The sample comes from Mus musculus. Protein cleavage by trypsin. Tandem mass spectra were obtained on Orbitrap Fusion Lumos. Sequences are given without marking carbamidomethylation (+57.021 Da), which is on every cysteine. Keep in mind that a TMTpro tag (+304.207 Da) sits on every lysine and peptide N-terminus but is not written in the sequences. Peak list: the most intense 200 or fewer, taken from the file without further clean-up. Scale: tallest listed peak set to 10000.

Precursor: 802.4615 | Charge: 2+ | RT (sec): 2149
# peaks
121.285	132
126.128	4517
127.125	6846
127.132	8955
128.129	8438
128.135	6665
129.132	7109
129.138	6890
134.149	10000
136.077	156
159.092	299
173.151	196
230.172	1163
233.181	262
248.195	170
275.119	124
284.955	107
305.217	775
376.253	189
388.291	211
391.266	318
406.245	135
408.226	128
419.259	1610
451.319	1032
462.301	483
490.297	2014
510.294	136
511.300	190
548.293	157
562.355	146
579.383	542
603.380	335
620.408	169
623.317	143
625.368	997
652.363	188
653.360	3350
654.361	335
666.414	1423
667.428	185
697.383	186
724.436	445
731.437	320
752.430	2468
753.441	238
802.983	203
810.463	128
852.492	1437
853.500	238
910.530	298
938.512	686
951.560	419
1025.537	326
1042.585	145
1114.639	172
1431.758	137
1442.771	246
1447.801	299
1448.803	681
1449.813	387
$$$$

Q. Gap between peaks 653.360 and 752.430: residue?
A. A residue mass of 99.068, that of valine (V), matches the observed gap of 99.070.

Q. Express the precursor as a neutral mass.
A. M = (m/z − 1.00728) × 2 = 1602.908 Da.

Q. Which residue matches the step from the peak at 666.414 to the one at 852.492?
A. Taking the difference yields 186.078, in agreement with tryptophan (W), residue mass 186.079.

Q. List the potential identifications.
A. NAYVWSQK - near certain, 99%

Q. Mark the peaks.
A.
451.319 → y1
579.383 → y2
666.414 → y3
852.492 → y4
951.560 → y5
1114.639 → y6
419.259 → b1
490.297 → b2
653.360 → b3
752.430 → b4
938.512 → b5
1025.537 → b6
562.355 → y2-NH3
391.266 → a1
462.301 → a2
625.368 → a3
724.436 → a4
136.077 → Y immonium
159.092 → W immonium
305.217 → tag ion
126.128 → reporter
127.125 → reporter
127.132 → reporter
128.129 → reporter
128.135 → reporter
129.132 → reporter
129.138 → reporter
134.149 → reporter
654.361 → b3 iso1
853.500 → y4 iso1

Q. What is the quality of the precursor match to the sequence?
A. Against the calculated m/z of 802.4580, the error is +4.3 ppm.

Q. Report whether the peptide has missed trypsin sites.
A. None.

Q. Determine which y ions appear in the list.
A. y1, y2, y3, y4, y5 and y6.